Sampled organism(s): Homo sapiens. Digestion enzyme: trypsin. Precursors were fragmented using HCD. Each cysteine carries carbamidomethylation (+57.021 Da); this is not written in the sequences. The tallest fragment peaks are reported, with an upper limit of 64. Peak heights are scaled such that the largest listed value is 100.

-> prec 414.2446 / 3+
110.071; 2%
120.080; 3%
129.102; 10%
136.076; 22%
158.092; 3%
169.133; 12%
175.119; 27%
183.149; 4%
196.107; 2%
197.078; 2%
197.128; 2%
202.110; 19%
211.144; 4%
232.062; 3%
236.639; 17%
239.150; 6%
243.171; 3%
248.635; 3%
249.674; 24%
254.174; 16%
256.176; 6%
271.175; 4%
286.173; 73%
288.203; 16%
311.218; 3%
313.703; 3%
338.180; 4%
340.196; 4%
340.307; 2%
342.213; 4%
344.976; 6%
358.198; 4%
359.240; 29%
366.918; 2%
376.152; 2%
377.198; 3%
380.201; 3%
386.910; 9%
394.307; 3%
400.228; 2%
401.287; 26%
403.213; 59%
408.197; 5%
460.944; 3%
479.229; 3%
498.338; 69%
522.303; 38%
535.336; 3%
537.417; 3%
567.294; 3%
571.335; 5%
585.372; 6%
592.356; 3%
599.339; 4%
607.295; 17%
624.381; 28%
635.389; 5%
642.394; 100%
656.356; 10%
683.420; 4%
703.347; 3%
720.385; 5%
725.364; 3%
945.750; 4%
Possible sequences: {"VRM[Oxidation]PVGSPLLR": "near certain, 99%"}
Molecular formula: C54H97N17O14S | Bond coverage: 9 of 10 | Source protein: Large ribosomal subunit protein mL66 (MRPS18A, Q9NVS2) | Species: Homo sapiens | Observed mass: 1239.712 Da | Stretches of unproven order: P4-V5
Ions assigned: 175.119 is y1 | 288.203 is y2 | 401.287 is y3 | 498.338 is y4 | 249.674 is y4^2 | 585.372 is y5 | 642.394 is y6 | 571.335 is y10^2 | 256.176 is b2 | 403.213 is b3 | 202.110 is b3^2 | 599.339 is b5 | 656.356 is b6 | 158.092 is y1-NH3 | 271.175 is y2-NH3 | 624.381 is y6-H2O | 239.150 is b2-NH3 | 120.080 is b2-NH3^2 | 535.336 is b5-CH4SO | 592.356 is b6-CH4SO | 169.133 is internal PV-CO | 183.149 is internal PL-CO | 197.128 is internal PV | 211.144 is internal PL